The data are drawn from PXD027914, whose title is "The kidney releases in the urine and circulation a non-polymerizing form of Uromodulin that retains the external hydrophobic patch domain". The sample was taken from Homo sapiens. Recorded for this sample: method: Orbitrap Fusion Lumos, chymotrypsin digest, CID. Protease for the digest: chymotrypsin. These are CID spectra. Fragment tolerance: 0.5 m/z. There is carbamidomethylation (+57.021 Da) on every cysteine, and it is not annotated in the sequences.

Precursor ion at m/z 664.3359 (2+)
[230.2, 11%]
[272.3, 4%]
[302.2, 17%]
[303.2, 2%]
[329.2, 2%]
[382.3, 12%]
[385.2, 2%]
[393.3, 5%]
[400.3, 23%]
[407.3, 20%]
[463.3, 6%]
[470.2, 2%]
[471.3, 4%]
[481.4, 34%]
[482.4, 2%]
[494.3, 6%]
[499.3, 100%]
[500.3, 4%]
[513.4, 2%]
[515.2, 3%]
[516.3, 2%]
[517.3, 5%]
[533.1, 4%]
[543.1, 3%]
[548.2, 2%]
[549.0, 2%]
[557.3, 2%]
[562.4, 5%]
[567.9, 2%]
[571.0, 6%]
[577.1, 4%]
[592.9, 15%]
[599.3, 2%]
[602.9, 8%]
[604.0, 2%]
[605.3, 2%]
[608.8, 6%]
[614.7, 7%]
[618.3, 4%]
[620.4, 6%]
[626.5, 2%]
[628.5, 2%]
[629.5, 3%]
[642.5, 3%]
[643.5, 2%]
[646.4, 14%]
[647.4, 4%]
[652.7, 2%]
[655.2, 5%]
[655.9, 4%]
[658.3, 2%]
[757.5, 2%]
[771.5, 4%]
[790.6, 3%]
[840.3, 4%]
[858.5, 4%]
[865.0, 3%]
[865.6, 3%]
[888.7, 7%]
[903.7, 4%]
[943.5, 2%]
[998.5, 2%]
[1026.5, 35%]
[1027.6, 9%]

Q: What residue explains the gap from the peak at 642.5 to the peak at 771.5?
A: Spacing 129.0 -> glutamate (E), residue mass 129.0.

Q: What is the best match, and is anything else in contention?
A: RLDKEESPAPW, probability 99%

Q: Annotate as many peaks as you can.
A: 302.2: y2, 385.2: b3, 470.2: y4, 557.3: y5, 642.5: b5, 643.5: b5 M+1, 771.5: b6, 840.3: b7-H2O, 858.5: b7, 1026.5: b9, 1027.6: b9 M+1